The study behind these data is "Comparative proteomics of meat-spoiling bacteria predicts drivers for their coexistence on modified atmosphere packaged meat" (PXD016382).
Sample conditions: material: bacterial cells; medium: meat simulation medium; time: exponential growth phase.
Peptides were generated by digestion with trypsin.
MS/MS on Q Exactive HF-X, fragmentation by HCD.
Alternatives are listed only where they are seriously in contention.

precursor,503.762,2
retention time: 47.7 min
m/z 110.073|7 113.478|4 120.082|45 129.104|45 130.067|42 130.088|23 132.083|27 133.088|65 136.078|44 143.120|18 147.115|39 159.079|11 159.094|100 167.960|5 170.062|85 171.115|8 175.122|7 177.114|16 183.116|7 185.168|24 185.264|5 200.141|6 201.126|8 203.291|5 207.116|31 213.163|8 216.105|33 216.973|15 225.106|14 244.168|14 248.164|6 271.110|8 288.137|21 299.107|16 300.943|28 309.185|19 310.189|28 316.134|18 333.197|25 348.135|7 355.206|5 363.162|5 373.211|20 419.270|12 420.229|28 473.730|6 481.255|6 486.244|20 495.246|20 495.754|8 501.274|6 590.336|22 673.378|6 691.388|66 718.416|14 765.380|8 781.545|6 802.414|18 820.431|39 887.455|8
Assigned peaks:
m/z 159.094: immonium W
m/z 691.388: y(6)
m/z 129.104: y(1)-H2O
m/z 147.115: y(1)
m/z 820.431: y(7)
m/z 420.229: y(3)
m/z 333.197: y(2)
m/z 130.088: y(1)-NH3
m/z 590.336: y(5)
m/z 288.137: a(2)
m/z 495.246: precursor-NH3(2+)
m/z 316.134: b(2)
m/z 802.414: y(7)-H2O
m/z 673.378: y(6)-H2O
Putative IDs:
#1 WETGISWK | confident
PTMs: none
Elemental formula: C48H67N11O13
Matched intensity: 37%
Bonds covered: 6 of 7
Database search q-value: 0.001
Neutral mass: 1005.509 Da